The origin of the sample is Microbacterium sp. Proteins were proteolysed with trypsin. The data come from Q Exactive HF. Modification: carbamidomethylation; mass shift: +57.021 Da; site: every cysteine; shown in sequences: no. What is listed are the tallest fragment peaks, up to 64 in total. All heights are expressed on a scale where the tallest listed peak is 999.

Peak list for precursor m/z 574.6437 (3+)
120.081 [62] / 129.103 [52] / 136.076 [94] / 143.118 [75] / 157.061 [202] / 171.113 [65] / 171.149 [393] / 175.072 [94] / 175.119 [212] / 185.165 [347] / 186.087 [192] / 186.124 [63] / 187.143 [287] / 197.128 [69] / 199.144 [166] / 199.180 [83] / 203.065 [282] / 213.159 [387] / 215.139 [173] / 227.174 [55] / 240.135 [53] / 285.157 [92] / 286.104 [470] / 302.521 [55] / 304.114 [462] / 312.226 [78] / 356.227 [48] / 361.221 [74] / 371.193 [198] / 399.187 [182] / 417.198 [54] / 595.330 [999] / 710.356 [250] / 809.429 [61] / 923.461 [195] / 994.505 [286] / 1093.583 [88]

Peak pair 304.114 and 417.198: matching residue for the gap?
With a residue mass of 113.084, leucine or isoleucine (L/I) matches the gap of 113.084.

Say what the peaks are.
{"internal VA-28": 143.12, "internal VA": 171.11, "internal VV-28": 171.15, "a2": 175.07, "y1": 175.12, "internal IV-28": 185.17, "internal AN": 186.09, "internal TI-28": 187.14, "internal TI-18": 197.13, "internal VV": 199.14, "internal II-28": 199.18, "b2": 203.07, "internal IV": 213.16, "internal TI": 215.14, "internal II": 227.17, "internal VAN": 285.16, "b3-18": 286.10, "b3": 304.11, "internal IVV": 312.23, "y3": 361.22, "b4-18": 399.19, "b4": 417.20, "y5": 595.33, "y6": 710.36, "y7": 809.43, "y8": 923.46, "y9": 994.51, "y10": 1093.58}

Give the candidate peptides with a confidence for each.
SDTIIVVANVDPHSVR [almost certain]

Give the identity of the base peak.
m/z 595.330: y5, the last 5 residues (PHSVR), charge 1+.

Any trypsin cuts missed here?
Zero.

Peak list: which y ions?
y1, y3, y5, y6, y7, y8, y9 and y10.